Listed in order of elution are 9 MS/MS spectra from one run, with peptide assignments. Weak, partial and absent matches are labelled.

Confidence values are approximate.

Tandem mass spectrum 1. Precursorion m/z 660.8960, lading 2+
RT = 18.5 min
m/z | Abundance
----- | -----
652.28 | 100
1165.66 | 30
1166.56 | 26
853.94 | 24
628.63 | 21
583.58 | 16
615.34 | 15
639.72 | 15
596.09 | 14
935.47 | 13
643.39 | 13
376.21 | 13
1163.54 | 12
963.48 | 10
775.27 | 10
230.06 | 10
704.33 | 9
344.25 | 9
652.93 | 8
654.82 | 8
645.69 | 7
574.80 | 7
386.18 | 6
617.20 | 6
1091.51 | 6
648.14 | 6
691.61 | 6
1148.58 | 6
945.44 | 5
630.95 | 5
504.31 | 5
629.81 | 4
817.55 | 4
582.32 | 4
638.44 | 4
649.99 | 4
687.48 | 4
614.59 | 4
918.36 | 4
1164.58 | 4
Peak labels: y1 +K(tmt) at 376.21; y3 +GA at 504.31; y7 at 935.47; b1 +(tmt)-R at 386.18; b4 +TGC(cam) at 704.33; b7 +IGA at 945.44; y7-NH3 at 918.36
Candidates, best first:
* (tmt)-RTGC(cam)IGAK(tmt) | tentative, 50%
* (tmt)-RC(cam)ASIQK(tmt) | speculative, 10%
The fragments do not clearly separate these candidates.

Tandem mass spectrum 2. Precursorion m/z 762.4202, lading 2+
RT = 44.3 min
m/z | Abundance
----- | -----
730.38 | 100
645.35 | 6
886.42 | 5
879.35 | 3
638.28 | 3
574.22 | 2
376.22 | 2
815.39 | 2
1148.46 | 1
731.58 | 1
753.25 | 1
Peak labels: y1 +K(tmt) at 376.22; y4 +P(ox)GV at 645.35; y7 +P(ox)GA at 886.42; b4 at 638.28; b7 +P(ox)GA at 879.35; b10 +P(ox)GV at 1148.46
Candidates, best first:
* (tmt)-GFGM(ox)P(ox)GAP(ox)GVK(tmt) | tentative, 40%

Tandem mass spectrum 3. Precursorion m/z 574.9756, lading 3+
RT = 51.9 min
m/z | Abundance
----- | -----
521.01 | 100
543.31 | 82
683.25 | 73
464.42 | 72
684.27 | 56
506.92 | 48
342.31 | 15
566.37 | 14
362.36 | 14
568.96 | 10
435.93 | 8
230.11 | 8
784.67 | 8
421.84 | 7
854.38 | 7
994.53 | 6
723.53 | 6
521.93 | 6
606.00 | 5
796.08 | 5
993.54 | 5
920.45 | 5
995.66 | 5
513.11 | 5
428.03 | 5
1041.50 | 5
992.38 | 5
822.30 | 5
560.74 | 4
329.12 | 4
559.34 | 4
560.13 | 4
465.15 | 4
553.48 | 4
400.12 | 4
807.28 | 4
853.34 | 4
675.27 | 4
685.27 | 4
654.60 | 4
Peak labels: y3 +GPR at 329.12; y5 +P(ox)A at 513.11; y7 +P(ox)G at 683.25; y7++ at 342.31; y9 +GL at 853.34; b5++ at 362.36; b7++ +FG at 464.42; b8++ +L at 521.01; b10++ +P(ox)G at 606.00; a4 at 566.37; b6++ or y13-H2O+++ at 435.93
Candidates, best first:
* (tmt)-GLHGEFGLP(ox)GP(ox)AGPR | tentative, 60%
* (tmt)-GLHGEFGLP(ox)GPAGP(ox)R | speculative, 15%
Positional isomers that this scan does not fully resolve.

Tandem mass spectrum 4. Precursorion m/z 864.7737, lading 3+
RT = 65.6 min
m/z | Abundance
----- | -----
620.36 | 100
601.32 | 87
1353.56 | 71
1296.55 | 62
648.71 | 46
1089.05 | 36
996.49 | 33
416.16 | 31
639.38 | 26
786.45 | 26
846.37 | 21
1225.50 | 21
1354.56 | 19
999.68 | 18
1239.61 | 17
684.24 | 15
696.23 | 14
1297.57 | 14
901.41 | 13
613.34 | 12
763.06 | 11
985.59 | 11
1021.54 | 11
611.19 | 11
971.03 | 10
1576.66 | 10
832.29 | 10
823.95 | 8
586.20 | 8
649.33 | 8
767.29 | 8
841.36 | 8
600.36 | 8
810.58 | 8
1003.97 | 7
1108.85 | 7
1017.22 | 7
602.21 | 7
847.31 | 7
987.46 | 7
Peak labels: y4 at 601.32; y7 +DGQ at 901.41; y11 at 1239.61; y11++ at 620.36; y13++ +AG at 684.24; y20++ at 1003.97; y22++ +P(ox)G at 1089.05; b2 +(tmt)-GE at 416.16; b4 +P(ox)G at 586.20; b9 at 1021.54; b11 +GF at 1225.50; b11++ at 613.34; b13 +AG at 1353.56; b17++ at 846.37; b20++ +DGQ at 996.49; b23++ +PGA at 1108.85; b20-H2O++ at 987.46; b12++ or y12++ at 648.71; y6 or y15++ at 786.45; b12 or y12 at 1296.55; y4 isotope at 602.21; b13 isotope at 1354.56
Candidates, best first:
* (tmt)-GEP(ox)GPP(ox)GPAGFAGPP(ox)GADGQPGAK(tmt) | speculative, 30%

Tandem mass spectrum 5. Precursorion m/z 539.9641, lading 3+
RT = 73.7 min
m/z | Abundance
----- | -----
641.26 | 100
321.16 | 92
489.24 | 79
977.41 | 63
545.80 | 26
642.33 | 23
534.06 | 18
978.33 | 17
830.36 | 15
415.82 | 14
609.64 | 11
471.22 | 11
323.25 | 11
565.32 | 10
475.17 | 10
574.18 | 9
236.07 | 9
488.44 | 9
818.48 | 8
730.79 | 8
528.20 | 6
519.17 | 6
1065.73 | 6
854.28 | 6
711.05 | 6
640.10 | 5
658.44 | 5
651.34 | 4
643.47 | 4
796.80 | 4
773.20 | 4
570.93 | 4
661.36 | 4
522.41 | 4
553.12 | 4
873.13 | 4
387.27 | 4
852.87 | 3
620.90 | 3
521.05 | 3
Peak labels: no ion series assigned
Candidates, best first: no reliable match

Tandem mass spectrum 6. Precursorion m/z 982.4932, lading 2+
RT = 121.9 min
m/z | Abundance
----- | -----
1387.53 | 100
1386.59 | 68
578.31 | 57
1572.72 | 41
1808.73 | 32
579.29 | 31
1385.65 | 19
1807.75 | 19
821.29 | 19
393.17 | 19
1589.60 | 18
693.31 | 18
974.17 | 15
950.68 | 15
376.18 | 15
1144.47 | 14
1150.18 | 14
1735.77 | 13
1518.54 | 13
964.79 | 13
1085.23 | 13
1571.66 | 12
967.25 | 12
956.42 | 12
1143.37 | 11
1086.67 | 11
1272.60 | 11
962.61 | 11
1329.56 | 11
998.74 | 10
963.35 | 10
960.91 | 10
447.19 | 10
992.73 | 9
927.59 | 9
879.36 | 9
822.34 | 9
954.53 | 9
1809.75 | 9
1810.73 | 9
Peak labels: y1 +K(tmt) at 376.18; y2 +A at 447.19; y3 +M at 578.31; y5 +WD at 879.36; y7 +YT at 1143.37; y10 +GGQ at 1385.65; y11 +W at 1571.66; b1 +(tmt)-Y at 393.17; b5 at 821.29; b9 at 1386.59; y6-NH3 at 963.35; a6 at 956.42; b4 or y4 at 693.31; b5 isotope at 822.34
Candidates, best first:
* (tmt)-YWGGQYTWDMAK(tmt) | firm, 99%
Calculated monoisotopic mass: 1962.9704 Da | Precursor mass error: +0.7 ppm | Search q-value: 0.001

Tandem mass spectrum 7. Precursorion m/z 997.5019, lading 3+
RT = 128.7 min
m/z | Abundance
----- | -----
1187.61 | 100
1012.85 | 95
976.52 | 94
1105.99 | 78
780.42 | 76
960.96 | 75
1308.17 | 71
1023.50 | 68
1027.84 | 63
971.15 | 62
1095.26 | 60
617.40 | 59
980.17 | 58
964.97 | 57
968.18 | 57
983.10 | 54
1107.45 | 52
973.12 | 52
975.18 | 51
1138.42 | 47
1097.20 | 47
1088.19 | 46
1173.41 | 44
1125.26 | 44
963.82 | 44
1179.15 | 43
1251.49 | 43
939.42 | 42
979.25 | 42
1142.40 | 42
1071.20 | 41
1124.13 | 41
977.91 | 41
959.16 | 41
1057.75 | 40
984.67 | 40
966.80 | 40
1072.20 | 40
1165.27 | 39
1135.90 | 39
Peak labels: y4 at 617.40; y5 +Y at 780.42; y7 +GW at 1023.50; y8 +D at 1138.42; b17++ at 984.67; b18++ +G at 1012.85; b19++ +W at 1105.99; b20++ +Y at 1187.61; b22++ +GA at 1251.49; b23++ +L at 1308.17
Candidates, best first:
* NNHHLFTTTINLNSMNDGWYGALK(tmt) | good, 90%
Calculated monoisotopic mass: 2989.4708 Da | Precursor mass error: +4.4 ppm | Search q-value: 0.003

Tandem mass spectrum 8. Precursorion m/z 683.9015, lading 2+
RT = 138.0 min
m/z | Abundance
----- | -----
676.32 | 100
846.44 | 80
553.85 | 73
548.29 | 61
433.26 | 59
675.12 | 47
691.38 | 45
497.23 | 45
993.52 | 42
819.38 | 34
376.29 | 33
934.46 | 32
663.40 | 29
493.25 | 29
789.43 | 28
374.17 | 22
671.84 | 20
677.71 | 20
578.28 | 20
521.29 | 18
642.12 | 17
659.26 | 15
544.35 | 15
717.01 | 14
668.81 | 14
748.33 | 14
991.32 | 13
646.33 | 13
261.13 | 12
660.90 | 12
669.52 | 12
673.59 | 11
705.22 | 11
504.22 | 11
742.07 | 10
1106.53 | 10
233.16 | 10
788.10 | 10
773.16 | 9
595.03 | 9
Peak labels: y1 +K(tmt) at 376.29; y2 +G at 433.26; y3 +D at 548.29; y4 +Q at 676.32; y5 +I at 789.43; y6 +G at 846.44; y7 +F at 993.52; y7++ at 497.23; y8 +L at 1106.53; y8++ at 553.85; b2 +FL at 261.13; b3 +L at 374.17; b4 +F at 521.29; b5 +G at 578.28; b6 +I at 691.38; b7 +Q at 819.38; b8 +D at 934.46; y4-NH3 at 659.26; b4-NH3 at 504.22; a2 at 233.16; a4 at 493.25; a6 at 663.40; precursor-H2O++ at 675.12
Candidates, best first:
* FLLFGIQDGK(tmt) | firm, 99%
Calculated monoisotopic mass: 1365.7859 Da | Precursor mass error: +1.8 ppm | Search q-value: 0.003

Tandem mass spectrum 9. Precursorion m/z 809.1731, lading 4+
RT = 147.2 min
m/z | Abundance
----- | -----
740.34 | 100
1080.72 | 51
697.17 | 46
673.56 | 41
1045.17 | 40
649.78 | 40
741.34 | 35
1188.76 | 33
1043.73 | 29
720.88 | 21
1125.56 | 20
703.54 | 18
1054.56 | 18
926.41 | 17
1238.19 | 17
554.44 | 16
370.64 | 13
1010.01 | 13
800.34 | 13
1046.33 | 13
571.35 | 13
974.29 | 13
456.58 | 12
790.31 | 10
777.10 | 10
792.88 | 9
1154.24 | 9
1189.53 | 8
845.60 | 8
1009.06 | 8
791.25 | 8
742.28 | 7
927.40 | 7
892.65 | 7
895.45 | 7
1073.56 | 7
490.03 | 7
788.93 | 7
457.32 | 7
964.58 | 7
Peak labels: y6 at 740.34; y6++ at 370.64; y8 +SV at 926.41; y9 +F at 1073.56; y20++ at 1054.56; y20+++ at 703.54; b5 at 895.45; b7 +TE at 1125.56; b13++ at 845.60; b15++ +QE at 974.29; b16++ +A at 1010.01; b17++ +A at 1045.17; b18++ +A at 1080.72; b19++ +F at 1154.24; b20-H2O++ at 1188.76; b21-H2O++ at 1238.19; y6 isotope at 741.34; y8 isotope at 927.40
Candidates, best first:
* (tmt)-IILYYTEPGSHVSQEAAAFSVPVMTHR as its M+1 isotope | good, 90%
Calculated monoisotopic mass: 3231.6590 Da | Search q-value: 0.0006

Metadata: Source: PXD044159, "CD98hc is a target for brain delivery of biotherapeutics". The biological source of the sample is Homo sapiens. Proteolysis was carried out with trypsin. Instrument: Orbitrap Fusion; fragmentation: CID. Low-resolution MS/MS; allow 0.5 m/z on fragment masses.